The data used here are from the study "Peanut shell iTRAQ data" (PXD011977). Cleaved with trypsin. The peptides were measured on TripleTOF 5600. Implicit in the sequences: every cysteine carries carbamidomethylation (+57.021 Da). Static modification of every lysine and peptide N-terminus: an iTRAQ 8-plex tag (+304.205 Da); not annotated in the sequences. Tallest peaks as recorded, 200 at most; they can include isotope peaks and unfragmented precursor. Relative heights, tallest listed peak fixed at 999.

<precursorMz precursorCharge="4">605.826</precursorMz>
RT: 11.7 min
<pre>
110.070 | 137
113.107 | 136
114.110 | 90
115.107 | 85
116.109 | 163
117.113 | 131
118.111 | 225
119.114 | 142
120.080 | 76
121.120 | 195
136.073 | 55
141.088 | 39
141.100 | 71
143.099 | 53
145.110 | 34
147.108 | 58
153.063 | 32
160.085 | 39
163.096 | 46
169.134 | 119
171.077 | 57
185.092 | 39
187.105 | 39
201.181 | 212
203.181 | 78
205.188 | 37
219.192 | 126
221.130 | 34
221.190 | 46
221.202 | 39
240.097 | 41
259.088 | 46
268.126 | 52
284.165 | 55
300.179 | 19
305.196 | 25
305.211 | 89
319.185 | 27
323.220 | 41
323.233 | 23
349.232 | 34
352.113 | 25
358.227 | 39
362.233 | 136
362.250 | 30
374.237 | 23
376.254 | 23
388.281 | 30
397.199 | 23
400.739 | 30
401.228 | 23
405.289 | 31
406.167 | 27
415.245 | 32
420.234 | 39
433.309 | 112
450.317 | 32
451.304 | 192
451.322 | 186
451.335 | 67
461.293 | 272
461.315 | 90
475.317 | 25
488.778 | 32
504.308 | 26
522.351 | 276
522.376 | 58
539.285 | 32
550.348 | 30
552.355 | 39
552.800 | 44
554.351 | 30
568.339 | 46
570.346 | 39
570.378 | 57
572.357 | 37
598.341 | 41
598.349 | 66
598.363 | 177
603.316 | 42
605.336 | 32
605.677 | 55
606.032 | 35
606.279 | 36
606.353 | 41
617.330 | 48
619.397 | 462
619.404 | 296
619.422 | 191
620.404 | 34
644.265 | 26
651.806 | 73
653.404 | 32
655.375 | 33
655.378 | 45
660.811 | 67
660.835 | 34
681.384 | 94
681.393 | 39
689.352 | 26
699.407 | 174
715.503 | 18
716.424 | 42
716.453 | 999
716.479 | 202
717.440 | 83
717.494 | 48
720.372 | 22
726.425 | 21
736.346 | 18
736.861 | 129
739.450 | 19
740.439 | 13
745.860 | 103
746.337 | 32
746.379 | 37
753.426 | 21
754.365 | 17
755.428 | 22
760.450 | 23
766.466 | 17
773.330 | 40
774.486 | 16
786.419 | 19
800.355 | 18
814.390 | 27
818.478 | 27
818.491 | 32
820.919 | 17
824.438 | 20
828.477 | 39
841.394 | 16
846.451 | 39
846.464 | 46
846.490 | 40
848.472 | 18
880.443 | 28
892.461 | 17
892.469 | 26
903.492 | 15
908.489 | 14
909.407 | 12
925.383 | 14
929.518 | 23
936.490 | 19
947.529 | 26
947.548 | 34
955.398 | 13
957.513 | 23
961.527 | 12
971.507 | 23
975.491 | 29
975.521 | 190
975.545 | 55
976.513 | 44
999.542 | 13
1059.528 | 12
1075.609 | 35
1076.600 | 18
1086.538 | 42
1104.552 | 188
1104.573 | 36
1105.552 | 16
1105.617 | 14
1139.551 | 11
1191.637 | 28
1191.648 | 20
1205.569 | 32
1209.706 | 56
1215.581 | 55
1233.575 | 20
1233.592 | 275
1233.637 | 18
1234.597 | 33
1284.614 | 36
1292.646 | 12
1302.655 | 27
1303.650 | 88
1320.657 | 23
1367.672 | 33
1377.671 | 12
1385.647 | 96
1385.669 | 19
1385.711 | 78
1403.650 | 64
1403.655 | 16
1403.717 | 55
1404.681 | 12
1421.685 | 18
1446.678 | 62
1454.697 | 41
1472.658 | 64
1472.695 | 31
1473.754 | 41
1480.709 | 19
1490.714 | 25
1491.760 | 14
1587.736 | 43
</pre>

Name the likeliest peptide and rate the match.
GVHTFEEESTSPVPPAK (0.99)

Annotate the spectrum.
451.322	y1 +K
522.351	y2 +A
619.404	y3 +P
716.453	y4 +P
362.233	b1 +G
461.293	b2 +V
598.363	b3 +H
699.407	b4 +T
846.490	b5 +F
975.521	b6 +E
1104.573	b7 +E
1233.592	b8 +E
1320.657	b9 +S
660.811	b9(2+)
1421.685	b10 +T
971.507	y15-18(2+)
681.393	b4-18
828.477	b5-18
957.513	b6-18
1086.538	b7-18
1215.581	b8-18
651.806	b9-18(2+)
1403.650	b10-18
1490.714	b11-18
745.860	b11-18(2+)
1587.736	b12-18
433.309	a2
570.378	a3
818.478	a5
1292.646	a9
185.092	internal SP
110.070	H immonium
305.211	intact tag
113.107	tag reporter
114.110	tag reporter
115.107	tag reporter
116.109	tag reporter
117.113	tag reporter
118.111	tag reporter
119.114	tag reporter
121.120	tag reporter
620.404	y3 iso1
1234.597	b8 iso1

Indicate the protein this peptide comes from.
Ara h 8 allergen isoform (Ahy_Scaffold6g108211, B0YIU5), residues 2 to 18 (not unique: other genes encoding it, 2).